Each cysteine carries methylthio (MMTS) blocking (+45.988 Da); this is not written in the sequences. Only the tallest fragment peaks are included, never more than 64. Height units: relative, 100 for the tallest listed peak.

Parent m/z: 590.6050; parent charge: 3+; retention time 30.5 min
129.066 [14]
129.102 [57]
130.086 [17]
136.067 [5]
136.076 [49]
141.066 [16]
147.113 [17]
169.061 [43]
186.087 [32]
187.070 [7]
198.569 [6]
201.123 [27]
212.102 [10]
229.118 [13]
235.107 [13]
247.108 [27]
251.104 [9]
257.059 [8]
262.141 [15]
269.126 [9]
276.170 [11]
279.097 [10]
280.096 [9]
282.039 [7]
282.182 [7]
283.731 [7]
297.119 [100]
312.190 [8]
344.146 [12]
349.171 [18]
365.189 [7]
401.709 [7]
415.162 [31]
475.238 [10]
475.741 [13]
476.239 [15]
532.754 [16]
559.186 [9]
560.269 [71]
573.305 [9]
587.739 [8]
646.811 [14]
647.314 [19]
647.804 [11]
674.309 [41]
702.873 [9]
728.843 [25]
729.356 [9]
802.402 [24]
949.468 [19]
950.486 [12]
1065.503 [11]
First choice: EGQYDLDFKNPNSDK
Estimated confidence: 0.99
Mods: none
Formula: C76H112N20O29
Mass error: +1.6 ppm
Explained intensity: 69%
Bond coverage: 10 of 14
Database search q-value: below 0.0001
Protein: Enolase (LOC103518187, A0A3Q0JGQ6)
Residues: 269-283
Protein's organism: Diaphorina citri
Precursor neutral mass: 1768.793 Da
Order taken from the database: E1-G2, Q3-Y4, D5-L6, P11-N12
Peak assignments:
129.066 [14] unassigned
129.102 [57] y1-18
130.086 [17] y1-17
136.067 [5] unassigned
136.076 [49] immonium Y
141.066 [16] unassigned
147.113 [17] y1
169.061 [43] b2-18
186.087 [32] int GQ
187.070 [7] b2
198.569 [6] unassigned
201.123 [27] int DL-28
212.102 [10] int NP
229.118 [13] int DL
235.107 [13] unassigned
247.108 [27] unassigned
251.104 [9] int YD-28
257.059 [8] unassigned
262.141 [15] y2
269.126 [9] unassigned
276.170 [11] int FK
279.097 [10] int YD
280.096 [9] unassigned
282.039 [7] unassigned
282.182 [7] unassigned
283.731 [7] unassigned
297.119 [100] b3-18
312.190 [8] unassigned
344.146 [12] int DLD
349.171 [18] y3
365.189 [7] unassigned
401.709 [7] y7^2
415.162 [31] unassigned
475.238 [10] y8^2
475.741 [13] unassigned
476.239 [15] unassigned
532.754 [16] y9^2
559.186 [9] unassigned
560.269 [71] y5
573.305 [9] unassigned
587.739 [8] unassigned
646.811 [14] y11^2
647.314 [19] y11^2 iso1
647.804 [11] unassigned
674.309 [41] y6
702.873 [9] unassigned
728.843 [25] unassigned
729.356 [9] unassigned
802.402 [24] y7
949.468 [19] y8
950.486 [12] unassigned
1065.503 [11] unassigned

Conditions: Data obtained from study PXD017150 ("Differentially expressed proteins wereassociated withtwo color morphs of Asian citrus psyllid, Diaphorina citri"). The material is from Diaphorina citri. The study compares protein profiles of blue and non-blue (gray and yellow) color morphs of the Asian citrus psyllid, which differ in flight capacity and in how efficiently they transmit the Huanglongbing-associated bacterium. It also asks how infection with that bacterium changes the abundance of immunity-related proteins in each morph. Digested with trypsin. Instrument = Q Exactive.